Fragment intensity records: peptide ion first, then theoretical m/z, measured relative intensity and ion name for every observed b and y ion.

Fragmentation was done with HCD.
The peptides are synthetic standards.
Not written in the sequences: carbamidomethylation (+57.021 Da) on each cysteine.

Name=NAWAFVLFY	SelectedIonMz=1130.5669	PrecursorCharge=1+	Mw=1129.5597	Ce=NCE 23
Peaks
m=329.150 i=5 (y2); m=372.167 i=17 (b3)
m=442.234 i=4 (y3); m=443.204 i=34 (b4)
m=541.302 i=2 (y4); m=590.272 i=61 (b5)
m=688.370 i=13 (y5); m=689.341 i=99 (b6)
m=802.425 i=72 (b7); m=945.487 i=5 (y7)
m=949.493 i=100 (b8)
//

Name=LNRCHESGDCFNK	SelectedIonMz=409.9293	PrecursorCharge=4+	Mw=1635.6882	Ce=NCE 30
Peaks
m=147.113 i=21 (y1); m=204.616 i=1 (y3++)
m=261.156 i=43 (y2); m=284.631 i=5 (y4++)
m=299.805 i=1 (b7+++); m=341.166 i=16 (b5++)
m=384.235 i=4 (b3); m=405.687 i=38 (b6++)
m=408.224 i=31 (y3); m=449.203 i=22 (b7++)
m=477.714 i=37 (b8++); m=535.228 i=100 (b9++)
m=568.255 i=10 (y4); m=615.243 i=11 (b10++)
m=681.325 i=19 (b5); m=810.368 i=8 (b6)
m=897.400 i=1 (b7); m=1069.448 i=4 (b9)
//

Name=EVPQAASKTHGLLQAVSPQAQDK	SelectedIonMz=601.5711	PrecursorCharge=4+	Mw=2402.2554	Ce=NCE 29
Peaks
m=147.113 i=4 (y1); m=229.118 i=15 (b2)
m=262.140 i=4 (y2); m=343.677 i=76 (y6++)
m=387.193 i=23 (y7++); m=390.198 i=5 (y3)
m=436.727 i=1 (y8++); m=461.235 i=19 (y4)
m=487.600 i=3 (b14+++); m=511.279 i=3 (b15+++)
m=525.267 i=3 (b5); m=544.302 i=1 (b16+++)
m=589.294 i=14 (y5); m=592.817 i=5 (y11++)
m=596.304 i=5 (b6); m=610.325 i=1 (b12++)
m=666.867 i=10 (b13++); m=686.347 i=100 (y6)
m=693.371 i=5 (y20+++); m=725.722 i=13 (y21+++)
m=730.896 i=15 (b14++); m=746.399 i=8 (y14++)
m=766.415 i=36 (b15++); m=773.379 i=87 (y7)
m=815.949 i=3 (b16++); m=859.465 i=2 (b17++)
m=872.447 i=8 (y8); m=943.484 i=6 (y9)
m=975.524 i=2 (y19++)
//